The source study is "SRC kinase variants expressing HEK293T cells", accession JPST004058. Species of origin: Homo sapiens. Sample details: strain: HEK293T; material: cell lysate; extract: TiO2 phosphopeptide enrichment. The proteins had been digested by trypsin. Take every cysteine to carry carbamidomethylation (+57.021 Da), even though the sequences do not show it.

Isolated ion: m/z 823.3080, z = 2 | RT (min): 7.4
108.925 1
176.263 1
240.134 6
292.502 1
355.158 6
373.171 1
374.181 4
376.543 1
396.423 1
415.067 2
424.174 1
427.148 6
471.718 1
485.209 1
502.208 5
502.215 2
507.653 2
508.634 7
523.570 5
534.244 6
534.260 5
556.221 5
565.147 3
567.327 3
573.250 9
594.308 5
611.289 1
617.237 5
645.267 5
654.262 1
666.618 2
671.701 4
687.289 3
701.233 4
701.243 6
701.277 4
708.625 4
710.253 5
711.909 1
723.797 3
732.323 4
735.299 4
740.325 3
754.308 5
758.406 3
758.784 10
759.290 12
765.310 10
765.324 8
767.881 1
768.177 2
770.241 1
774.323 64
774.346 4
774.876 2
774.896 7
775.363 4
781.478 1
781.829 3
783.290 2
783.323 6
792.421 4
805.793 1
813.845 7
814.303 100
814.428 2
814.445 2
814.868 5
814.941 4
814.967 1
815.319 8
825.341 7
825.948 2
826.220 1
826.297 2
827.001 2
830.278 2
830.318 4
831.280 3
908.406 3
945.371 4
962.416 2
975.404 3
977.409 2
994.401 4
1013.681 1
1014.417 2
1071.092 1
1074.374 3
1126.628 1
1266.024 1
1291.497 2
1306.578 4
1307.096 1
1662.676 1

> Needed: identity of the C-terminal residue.
Lysine (K).

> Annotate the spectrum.
y4 534.244, y5 +S(+79.97) 701.243, y6 +E 830.278, y12²⁺ 758.784, b3 +EKD 373.171, b4 +E 502.215, b5 +A 573.250, b6 +N 687.289, b8 +EE 945.371, y8-H3PO4 975.404, b2-H2O 240.134, b3-H2O 355.158, b5-NH3 556.221, b9-H3PO4 1014.417, b12-H3PO4²⁺ 701.277, p-H3PO4²⁺ 774.323, p-H2O²⁺ 814.303, y12²⁺ M+1 759.290

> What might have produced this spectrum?
EKDEANEES(+79.97)EEEK (prob. 99%)

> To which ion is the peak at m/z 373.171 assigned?
What appears at m/z 373.171 is b3, namely the first 3 residues (EKD), charge 1+.

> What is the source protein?
Protein FAM161A (FAM161A, Q3B820), residues 642 to 654.

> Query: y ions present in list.
y4, y5, y6 and y12.